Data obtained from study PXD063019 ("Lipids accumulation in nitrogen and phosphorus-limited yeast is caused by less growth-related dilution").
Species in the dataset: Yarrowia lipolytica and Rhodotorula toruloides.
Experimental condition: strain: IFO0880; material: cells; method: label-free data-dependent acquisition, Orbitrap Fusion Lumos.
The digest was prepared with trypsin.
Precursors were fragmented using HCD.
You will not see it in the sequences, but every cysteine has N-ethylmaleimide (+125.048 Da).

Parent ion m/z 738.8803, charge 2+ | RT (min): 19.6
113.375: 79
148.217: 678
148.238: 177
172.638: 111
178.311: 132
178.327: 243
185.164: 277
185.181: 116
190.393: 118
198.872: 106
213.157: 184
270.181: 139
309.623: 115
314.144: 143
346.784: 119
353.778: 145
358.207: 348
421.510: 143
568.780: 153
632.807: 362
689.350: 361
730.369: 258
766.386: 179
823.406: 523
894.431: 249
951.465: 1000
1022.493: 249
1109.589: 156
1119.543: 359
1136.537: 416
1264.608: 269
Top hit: VLGANAGAGPSSHPNK (firm)
Elemental formula: C62H101N21O21; Calculated monoisotopic mass: 1475.7481 Da; Error: -1.4 ppm; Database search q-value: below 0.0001; Peptide ends: one end was not made by the enzyme
Explained peaks:
a2 185.164
b2 213.157
b3 270.181
int(GANA) 314.144
y3 358.207
y12²⁺ 568.780
y14²⁺ 632.807
y15²⁺ 689.350
parent-NH3²⁺ 730.369
y7 766.386
y8 823.406
y9 894.431
y10 951.465
y11 1022.493
b13 1119.543
y12 1136.537
y14 1264.608